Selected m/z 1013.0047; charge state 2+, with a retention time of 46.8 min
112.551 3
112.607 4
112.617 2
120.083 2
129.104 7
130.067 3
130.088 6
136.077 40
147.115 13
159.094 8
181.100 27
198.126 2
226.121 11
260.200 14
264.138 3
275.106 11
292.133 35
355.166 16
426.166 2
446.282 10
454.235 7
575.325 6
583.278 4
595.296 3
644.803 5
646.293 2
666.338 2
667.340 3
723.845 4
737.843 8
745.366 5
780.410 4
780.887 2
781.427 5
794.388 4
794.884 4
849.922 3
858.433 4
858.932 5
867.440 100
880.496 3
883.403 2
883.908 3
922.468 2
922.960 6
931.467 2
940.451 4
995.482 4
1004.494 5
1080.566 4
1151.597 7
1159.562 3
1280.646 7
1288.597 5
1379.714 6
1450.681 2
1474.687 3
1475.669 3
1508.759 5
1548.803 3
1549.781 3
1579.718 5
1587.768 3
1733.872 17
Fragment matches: 147.115 (y1) | 260.200 (y2) | 446.282 (y3) | 575.325 (y4) | 867.440 (y6) | 1080.566 (y8) | 1151.597 (y9) | 1280.646 (y10) | 1379.714 (y11) | 1508.759 (y12) | 1733.872 (y14) | 931.467 (y15^2+) | 292.133 (b2) | 646.293 (b5) | 745.366 (b6) | 1450.681 (b12) | 1579.718 (b13) | 883.403 (b14^2+) | 129.104 (y1-H2O) | 130.088 (y1-NH3) | 858.433 (y14-H2O^2+) | 858.932 (y14-NH3^2+) | 922.468 (y15-H2O^2+) | 922.960 (y15-NH3^2+) | 275.106 (b2-NH3) | 264.138 (a2) | 1004.494 (precursor-NH3^2+) | 198.126 (QP-CO internal) | 226.121 (QP internal) | 355.166 (PQE internal) | 454.235 (PQEV internal) | 583.278 (PQEVE internal) | 136.077 (imm. Y) | 159.094 (imm. W) | 883.908 (b14^2+ iso1)
Proposed peptide: YQPQEVEAGRYEEWLK (0.99)
Mods: none
Elemental formula: C92H133N23O29
Share of listed intensity explained: 76%
Cleavages seen: 12 of 15
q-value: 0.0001
Protein's organism: Carnobacterium maltaromaticum
Measured neutral mass: 2023.995 Da
Order not fixed by the main ion series: P3-Q4, G9-R10, Y11-E12

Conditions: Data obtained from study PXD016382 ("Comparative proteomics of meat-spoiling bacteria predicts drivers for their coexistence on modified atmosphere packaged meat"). Sample conditions: material: bacterial cells; medium: meat simulation medium; time: exponential growth phase. The digestion used trypsin. Acquired on Q Exactive HF-X with HCD.